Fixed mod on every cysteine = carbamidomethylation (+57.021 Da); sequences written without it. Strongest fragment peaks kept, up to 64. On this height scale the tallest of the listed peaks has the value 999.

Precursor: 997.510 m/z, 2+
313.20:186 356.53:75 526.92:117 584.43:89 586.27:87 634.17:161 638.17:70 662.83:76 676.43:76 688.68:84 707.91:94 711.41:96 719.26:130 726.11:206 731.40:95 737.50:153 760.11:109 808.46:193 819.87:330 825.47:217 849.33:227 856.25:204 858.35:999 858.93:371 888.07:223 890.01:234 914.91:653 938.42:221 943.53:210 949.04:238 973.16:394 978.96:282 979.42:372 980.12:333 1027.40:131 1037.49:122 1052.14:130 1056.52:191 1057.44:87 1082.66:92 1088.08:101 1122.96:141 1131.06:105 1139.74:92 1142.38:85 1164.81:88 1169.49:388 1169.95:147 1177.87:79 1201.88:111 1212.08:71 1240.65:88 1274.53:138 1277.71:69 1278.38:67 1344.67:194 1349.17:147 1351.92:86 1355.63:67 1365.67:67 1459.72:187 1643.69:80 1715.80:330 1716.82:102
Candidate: NVVPASASVIAEDAEYVLF 90%
Mods: none; Theoretical neutral mass: 1993.0044 Da; Intensity explained: 21%; Backbone bonds with an ion: 7 of 18; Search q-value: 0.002; From protein: V-type proton ATPase subunit C (VMA5, P31412); Order not shown by the fragments: N1-V3, P4-A7, A11-E12, D13-V17, L18-F19
Assignments:
313.20,b3
726.11,b8
808.46,b9-NH3
825.47,b9
856.25,y7
938.42,b10
1056.52,y9
1057.44,y9 iso1
1169.49,y10
1355.63,y12
1715.80,b17
1716.82,b17 iso1

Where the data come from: The sample comes from Saccharomyces cerevisiae. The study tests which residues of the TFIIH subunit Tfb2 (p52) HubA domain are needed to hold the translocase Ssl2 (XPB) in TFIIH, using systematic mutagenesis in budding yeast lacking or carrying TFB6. Sample details: material: Rad3-protein A immunoprecipitate (TFIIH) from whole-cell extract; medium: CSM minus leucine; extract: IgG pull-down, TEV elution, trypsin digest. For digestion, trypsin was used. MS used: Orbitrap Eclipse. Fragment tolerance: 0.5 m/z.